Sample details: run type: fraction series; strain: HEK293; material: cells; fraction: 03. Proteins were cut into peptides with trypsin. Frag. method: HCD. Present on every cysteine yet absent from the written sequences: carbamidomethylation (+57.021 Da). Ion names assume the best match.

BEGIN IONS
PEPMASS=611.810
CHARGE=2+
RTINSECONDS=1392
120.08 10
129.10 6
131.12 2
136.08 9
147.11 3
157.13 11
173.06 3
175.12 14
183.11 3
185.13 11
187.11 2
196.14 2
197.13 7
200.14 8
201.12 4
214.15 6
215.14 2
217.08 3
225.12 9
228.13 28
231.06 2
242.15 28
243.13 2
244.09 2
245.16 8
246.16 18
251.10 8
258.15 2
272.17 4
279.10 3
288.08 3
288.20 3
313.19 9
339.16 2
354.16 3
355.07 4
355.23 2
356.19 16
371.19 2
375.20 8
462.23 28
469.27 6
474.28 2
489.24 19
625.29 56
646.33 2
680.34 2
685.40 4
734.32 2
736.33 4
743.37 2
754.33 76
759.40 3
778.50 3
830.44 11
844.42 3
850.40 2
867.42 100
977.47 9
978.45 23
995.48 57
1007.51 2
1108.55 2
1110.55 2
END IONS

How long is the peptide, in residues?
Number of residues: 10.

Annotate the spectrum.
867.42 y7; 754.33 y6; 995.48 y8; 625.29 y5; 462.23 y4; 242.15 int IQ; 228.13 b2; 978.45 y8-NH3; 489.24 y8-H2O++; 246.16 y2; 356.19 b3; 175.12 y1; 136.08 Imm-Y; 225.12 int LE-H2O; 375.20 y3; 200.14 a2; 251.10 int YS; 214.15 int IQ-CO; 469.27 b4; 736.33 y6-H2O; 217.08 int SE; 850.40 y7-NH3; 743.37 b6-H2O; 339.16 b3-NH3; 243.13 int LE; 1108.55 y9; 371.19 int QLE; 355.23 int IQL; 215.14 int LE-CO

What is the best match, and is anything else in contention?
1) (carb)-AIQLEYSEAR (prob. 0.99)

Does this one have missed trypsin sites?
Missed sites: 0.

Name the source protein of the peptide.
26S proteasome non-ATPase regulatory subunit 3 (PSMD3, O43242), residues 297 to 306.

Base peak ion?
The peak at m/z 867.42 is assigned to y7, which represents the last 7 residues (LEYSEAR), charge 1+.